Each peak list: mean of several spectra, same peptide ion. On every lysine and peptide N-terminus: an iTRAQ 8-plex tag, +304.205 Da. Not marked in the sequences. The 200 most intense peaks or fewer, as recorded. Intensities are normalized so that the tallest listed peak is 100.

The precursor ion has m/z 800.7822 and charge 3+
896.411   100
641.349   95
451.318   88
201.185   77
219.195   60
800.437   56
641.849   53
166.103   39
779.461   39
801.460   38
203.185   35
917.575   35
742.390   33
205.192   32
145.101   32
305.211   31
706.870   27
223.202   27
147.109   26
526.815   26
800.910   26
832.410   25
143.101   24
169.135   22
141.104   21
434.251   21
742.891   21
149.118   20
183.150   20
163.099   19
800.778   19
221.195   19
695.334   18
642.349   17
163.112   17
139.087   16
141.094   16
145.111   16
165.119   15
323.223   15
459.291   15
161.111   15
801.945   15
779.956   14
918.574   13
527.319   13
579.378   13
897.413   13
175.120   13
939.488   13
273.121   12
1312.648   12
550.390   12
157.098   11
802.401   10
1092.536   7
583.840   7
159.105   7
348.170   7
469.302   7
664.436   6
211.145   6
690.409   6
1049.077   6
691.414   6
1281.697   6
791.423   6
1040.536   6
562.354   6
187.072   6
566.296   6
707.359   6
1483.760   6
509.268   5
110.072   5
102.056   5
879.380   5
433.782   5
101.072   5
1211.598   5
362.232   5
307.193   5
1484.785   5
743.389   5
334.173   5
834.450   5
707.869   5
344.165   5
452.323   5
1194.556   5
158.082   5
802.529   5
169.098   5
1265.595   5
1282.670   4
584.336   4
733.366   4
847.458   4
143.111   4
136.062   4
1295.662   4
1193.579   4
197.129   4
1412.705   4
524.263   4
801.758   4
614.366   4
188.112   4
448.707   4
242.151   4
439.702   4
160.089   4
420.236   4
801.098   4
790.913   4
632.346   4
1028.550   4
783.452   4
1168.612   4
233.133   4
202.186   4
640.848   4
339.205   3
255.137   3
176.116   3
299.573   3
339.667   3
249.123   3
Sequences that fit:
  EKADNDMAPLQQK | 0.99
PTMs: only the fixed ones; Molecular formula: C82[13C]21H174N27[15N]3O32S; Monoisotopic mass: 2399.3247 Da; Intensity explained: 32%; Bond coverage: 11 of 12; Protein: Uncharacterized protein YhhM (yhhM, P37615); Location: 29-41; Organism: Escherichia coli
Fragment annotation: 641.349 b6^2, 451.318 y1, 641.849 b6^2+i, 917.575 y5, 742.390 b8^2, 305.211 intact tag, 706.870 b7^2, 526.815 b4^2, 742.891 b8^2+i, 800.778 precursor^3, 642.349 b6^2+2i, 459.291 y5^2, 918.574 y5+i, 527.319 b4^2+i, 579.378 y2, 583.840 b5^2, 469.302 b3^2, 690.409 y3-NH3, 1281.697 b6, 791.423 b9^2+i, 562.354 y2-NH3, 707.359 b7^2+i, 1483.760 b8, 102.056 immonium E, 433.782 b2^2, 101.072 immonium Q, 1484.785 b8+i, 743.389 b8^2+2i, 707.869 b7^2+2i, 452.323 y1+i, 584.336 b5^2+i, 847.458 b10^2, 790.913 b9^2, 632.346 b6-H2O^2, 339.205 int PLQ

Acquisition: The origin of the sample is Escherichia coli. Spectra were acquired by HCD fragmentation.